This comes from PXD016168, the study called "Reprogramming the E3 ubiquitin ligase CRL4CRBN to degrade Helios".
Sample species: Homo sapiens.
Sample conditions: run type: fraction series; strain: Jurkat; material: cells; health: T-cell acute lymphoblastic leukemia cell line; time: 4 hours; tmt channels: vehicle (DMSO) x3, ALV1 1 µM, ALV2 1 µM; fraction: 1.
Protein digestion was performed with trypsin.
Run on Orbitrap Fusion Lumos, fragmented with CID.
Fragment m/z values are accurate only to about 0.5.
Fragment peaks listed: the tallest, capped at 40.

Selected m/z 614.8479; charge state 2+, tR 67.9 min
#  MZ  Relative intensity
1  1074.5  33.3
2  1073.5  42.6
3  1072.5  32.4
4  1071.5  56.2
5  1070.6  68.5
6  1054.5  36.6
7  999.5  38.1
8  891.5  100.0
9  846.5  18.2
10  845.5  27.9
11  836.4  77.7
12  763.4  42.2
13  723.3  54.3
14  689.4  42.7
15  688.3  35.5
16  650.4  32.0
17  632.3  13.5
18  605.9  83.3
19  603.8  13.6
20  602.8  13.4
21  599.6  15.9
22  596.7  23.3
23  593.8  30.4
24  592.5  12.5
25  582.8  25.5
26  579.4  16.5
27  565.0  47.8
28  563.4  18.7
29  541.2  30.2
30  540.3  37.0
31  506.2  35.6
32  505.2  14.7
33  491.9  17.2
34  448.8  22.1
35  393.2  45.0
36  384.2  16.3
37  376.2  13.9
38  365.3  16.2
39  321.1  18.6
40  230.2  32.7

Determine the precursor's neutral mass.
That works out to 1227.681 Da: (m/z − 1.00728) × 2.

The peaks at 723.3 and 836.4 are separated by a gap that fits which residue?
The gap comes to 113.1. The residue that fits is leucine or isoleucine (L/I), residue mass 113.1.

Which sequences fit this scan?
{"[TMT6plex]-YLGSLQYR": 0.99}

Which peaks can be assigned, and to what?
891.5 b6, 605.9 p-H2O++, 836.4 y7, 723.3 y6, 393.2 b1, 763.4 b5, 1054.5 b7, 506.2 b2, 650.4 b4, 563.4 b3, 321.1 y2-NH3, 579.4 y4, 365.3 a1, 632.3 b4-H2O